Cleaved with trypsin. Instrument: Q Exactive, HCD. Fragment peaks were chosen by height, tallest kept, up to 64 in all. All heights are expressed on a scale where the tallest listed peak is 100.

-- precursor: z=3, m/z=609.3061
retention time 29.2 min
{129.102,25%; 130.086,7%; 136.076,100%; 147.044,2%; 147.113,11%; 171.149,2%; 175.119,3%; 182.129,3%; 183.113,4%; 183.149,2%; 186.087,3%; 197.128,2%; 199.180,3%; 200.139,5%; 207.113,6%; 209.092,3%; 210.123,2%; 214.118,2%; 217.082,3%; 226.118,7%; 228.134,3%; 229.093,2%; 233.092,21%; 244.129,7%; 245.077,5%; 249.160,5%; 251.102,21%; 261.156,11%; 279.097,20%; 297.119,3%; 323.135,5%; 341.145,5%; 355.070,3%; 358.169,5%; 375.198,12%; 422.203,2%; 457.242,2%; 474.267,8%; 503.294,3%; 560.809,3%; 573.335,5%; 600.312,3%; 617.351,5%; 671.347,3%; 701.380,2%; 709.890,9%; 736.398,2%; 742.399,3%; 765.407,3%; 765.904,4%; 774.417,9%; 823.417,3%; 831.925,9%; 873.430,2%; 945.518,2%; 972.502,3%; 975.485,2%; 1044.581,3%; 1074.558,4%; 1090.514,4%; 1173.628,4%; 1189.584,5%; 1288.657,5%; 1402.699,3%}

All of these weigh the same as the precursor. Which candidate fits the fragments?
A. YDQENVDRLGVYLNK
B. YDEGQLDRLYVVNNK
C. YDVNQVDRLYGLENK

Answer: B
Matched b and y fragment ions: 5 for A, 14 for B and 5 for C.

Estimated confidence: almost certain, 99%
Fragment assignments:
129.102: y(1)-H2O
130.086: y(1)-NH3
136.076: immonium Y
147.113: y(1)
186.087: int GQ
214.118: int VN
217.082: int DE-CO
229.093: int NN
244.129: y(2)-NH3
245.077: int DE
251.102: a(2)
261.156: y(2)
279.097: b(2)
358.169: y(3)-NH3
375.198: y(3)
457.242: y(4)-NH3
474.267: y(4)
503.294: y(8)^2
560.809: y(9)^2
573.335: y(5)
617.351: y(10)^2
701.380: y(12)-NH3^2
709.890: y(12)^2
736.398: y(6)
765.407: y(13)-H2O^2
765.904: y(13)-NH3^2
774.417: y(13)^2
823.417: y(14)-NH3^2
831.925: y(14)^2
1090.514: b(9)